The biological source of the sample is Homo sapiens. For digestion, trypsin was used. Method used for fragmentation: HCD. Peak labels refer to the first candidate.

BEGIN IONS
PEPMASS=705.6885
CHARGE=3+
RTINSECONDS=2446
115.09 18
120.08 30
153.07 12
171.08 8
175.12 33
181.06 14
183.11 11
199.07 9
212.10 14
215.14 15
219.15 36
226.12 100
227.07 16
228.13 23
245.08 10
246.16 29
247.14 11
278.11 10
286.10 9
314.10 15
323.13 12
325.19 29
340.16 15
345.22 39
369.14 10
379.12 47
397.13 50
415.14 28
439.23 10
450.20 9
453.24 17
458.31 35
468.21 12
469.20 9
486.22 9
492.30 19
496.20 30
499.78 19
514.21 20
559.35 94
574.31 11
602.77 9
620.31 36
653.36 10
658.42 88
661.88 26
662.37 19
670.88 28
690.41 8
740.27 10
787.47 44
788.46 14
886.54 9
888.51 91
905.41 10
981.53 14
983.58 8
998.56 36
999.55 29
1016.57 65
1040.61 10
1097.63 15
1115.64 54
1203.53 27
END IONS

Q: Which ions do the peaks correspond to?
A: 175.12 y1, 212.10 internal-NP, 215.14 internal-TL, 226.12 internal-PQ, 227.07 b2-H2O, 228.13 internal-QV, 245.08 b2, 246.16 y2, 314.10 b3-H2O, 325.19 internal-PQV, 340.16 internal-NPQ, 345.22 y3, 415.14 b4-H2O, 439.23 internal-NPQV, 453.24 internal-PQVQ, 458.31 y4, 469.20 internal-ENPQ, 499.78 y9-H2O 2+, 514.21 b5-H2O, 559.35 y5, 658.42 y6, 661.88 y12-H2O 2+, 662.37 y12-NH3 2+, 670.88 y12 2+, 787.47 y7, 888.51 y8, 998.56 y9-H2O, 999.55 y9-NH3, 1016.57 y9, 1097.63 y10-H2O, 1115.64 y10

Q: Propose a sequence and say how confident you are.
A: EDSTVENPQVQTEVTLVAR (0.99)

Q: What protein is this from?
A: RUN and FYVE domain-containing protein 4 (RUFY4, Q6ZNE9), residues 384 to 402.

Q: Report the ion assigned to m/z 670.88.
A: Identity of m/z 670.88: y12 2+ - the last 12 residues (PQVQTEVTLVAR), charge 2+.